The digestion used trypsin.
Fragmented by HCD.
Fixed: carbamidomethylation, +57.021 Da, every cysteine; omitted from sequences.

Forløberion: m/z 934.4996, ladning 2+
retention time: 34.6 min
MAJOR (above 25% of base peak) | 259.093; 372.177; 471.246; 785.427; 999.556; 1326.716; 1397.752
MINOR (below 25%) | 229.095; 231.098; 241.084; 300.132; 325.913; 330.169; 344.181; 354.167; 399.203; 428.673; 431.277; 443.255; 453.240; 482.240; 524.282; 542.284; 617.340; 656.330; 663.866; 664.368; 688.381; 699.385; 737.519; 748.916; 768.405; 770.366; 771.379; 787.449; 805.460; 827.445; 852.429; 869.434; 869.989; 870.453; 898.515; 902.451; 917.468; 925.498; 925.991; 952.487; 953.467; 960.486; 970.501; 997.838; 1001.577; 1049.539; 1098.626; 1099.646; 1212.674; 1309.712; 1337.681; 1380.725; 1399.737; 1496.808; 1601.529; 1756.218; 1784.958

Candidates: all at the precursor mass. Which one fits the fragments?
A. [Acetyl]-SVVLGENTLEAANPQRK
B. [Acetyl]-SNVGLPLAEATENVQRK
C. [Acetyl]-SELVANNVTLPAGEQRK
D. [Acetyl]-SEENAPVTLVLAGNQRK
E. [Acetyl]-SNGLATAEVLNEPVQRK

Answer: C

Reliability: very high, 99%
Interpreted peaks: [(229.095, "int NN"), (231.098, "a2"), (241.084, "b2-H2O"), (259.093, "b2"), (300.132, "int ANN"), (344.181, "a3"), (354.167, "b3-H2O"), (372.177, "b3"), (399.203, "int VANN"), (431.277, "y3"), (443.255, "a4"), (453.240, "b4-H2O"), (471.246, "b4"), (542.284, "b5"), (617.340, "y5"), (656.330, "b6"), (663.866, "y12 2+"), (688.381, "y6"), (699.385, "y13 2+"), (748.916, "y14 2+"), (768.405, "y7-NH3"), (770.366, "b7"), (785.427, "y7"), (805.460, "y15 2+"), (852.429, "b16-H2O 2+"), (869.434, "b8"), (869.989, "y16 2+"), (898.515, "y8"), (925.498, "precursor-H2O 2+"), (925.991, "precursor-NH3 2+"), (952.487, "b9-H2O"), (953.467, "b9-NH3"), (970.501, "b9"), (999.556, "y9"), (1098.626, "y10"), (1212.674, "y11"), (1309.712, "y12-NH3"), (1326.716, "y12"), (1380.725, "y13-NH3"), (1397.752, "y13"), (1496.808, "y14")]